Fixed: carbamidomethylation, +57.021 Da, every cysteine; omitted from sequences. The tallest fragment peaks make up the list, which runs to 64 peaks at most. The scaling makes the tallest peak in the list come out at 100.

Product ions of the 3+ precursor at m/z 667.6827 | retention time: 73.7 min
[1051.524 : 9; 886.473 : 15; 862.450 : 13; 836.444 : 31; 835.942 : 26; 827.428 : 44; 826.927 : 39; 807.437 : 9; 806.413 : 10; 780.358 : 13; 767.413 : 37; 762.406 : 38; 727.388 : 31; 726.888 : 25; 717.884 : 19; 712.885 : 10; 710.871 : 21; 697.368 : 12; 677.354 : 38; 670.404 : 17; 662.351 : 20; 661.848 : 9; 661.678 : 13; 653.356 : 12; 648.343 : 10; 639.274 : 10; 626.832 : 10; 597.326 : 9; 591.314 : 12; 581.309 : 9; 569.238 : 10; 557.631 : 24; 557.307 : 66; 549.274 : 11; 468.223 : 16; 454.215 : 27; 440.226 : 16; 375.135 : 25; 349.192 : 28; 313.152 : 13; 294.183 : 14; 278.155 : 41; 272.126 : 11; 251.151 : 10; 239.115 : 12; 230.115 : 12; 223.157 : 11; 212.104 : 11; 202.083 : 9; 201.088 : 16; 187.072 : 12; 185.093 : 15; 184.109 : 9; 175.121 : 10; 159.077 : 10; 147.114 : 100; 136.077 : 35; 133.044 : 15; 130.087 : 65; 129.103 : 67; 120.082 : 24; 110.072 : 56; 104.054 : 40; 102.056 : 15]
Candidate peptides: {"AGTTHLDRPVFGTVAEAMK": "99%"}
Mods: none
Molecular formula: C87H141N25O27S
Theoretical neutral mass: 2000.0149 Da
Mass error: +5.7 ppm
Bond coverage: 13 of 18
From protein: Succinate--CoA ligase [ADP-forming] subunit alpha, mitochondrial (LSC1, Q5A8X6)
Protein positions: 66-84
Protein's organism: Candida albicans
Residues whose order the peaks leave open: A1-T3, R8-F11
Peak identities:
immonium E: 102.056
immonium M: 104.054
immonium H: 110.072
immonium F: 120.082
y1-H2O: 129.103
y1-NH3: 130.087
y1: 147.114
int. GT: 159.077
int. AE: 201.088
b3-H2O: 212.104
int. HL-CO: 223.157
b3: 230.115
int. TH: 239.115
int. HL: 251.151
int. AEA: 272.126
y2: 278.155
b4-H2O: 313.152
y3: 349.192
a5: 440.226
b5: 468.223
y5: 549.274
b6: 581.309
y16 3+: 591.314
b12 2+: 626.832
y6: 648.343
y12 2+: 653.356
precursor-H2O 3+: 661.678
b13 2+: 677.354
y13 2+: 710.871
b14-H2O 2+: 717.884
b14 2+: 726.888
b14 2+ iso1: 727.388
b15 2+: 762.406
y14 2+: 767.413
y8: 806.413
b16 2+: 826.927
y15-NH3 2+: 827.428
y15 2+: 835.942
y15 2+ iso1: 836.444
b17 2+: 862.450
y16 2+: 886.473

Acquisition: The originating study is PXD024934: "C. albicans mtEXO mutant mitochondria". Derived from Candida albicans. Experimental condition: material: isolated mitochondria; extract: FASP trypsin digest. enzyme=trypsin. Spectra from LTQ Orbitrap Elite, fragmentation method HCD.